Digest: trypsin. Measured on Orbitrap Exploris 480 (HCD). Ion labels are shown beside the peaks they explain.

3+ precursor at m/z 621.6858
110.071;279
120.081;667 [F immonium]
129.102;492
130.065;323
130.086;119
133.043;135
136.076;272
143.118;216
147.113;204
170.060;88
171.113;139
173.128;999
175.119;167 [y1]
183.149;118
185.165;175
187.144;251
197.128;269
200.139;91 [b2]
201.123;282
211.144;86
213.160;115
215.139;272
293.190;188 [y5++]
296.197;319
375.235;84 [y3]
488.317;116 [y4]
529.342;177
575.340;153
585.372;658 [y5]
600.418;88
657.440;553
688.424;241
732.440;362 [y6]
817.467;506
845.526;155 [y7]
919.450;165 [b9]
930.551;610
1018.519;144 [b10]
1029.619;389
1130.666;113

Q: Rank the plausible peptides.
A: AKFDAETVGVIFPILSR (confident, 99%)

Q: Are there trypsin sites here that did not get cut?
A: After K2; 1 in total.

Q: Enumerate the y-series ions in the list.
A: y1, y3, y4, y5, y6 and y7.